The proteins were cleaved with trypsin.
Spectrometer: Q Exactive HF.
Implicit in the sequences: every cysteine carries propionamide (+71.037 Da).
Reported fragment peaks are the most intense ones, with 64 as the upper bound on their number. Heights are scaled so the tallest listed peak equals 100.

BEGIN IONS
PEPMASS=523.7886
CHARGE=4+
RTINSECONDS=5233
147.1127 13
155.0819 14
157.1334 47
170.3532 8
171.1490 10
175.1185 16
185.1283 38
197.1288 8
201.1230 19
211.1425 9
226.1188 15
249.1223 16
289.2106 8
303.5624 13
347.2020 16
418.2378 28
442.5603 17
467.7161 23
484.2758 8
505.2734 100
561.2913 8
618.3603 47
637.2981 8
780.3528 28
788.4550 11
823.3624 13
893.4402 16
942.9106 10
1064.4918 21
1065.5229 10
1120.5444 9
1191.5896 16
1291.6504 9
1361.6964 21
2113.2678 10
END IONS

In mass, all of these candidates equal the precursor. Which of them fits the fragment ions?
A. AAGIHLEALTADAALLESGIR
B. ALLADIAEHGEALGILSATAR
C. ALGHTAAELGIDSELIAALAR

Candidate B: ALLADIAEHGEALGILSATAR. The b and y ion matches total 2 for A, 11 for B and 2 for C.

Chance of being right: 99%
Peak assignments: a2 = 157.1334; y1 = 175.1185; b2 = 185.1283; int(LS) = 201.1230; y3 = 347.2020; y4 = 418.2378; b5 = 484.2758; y5 = 505.2734; y6 = 618.3603; y8 = 788.4550; b11 = 1120.5444; b12 = 1191.5896; b14 = 1361.6964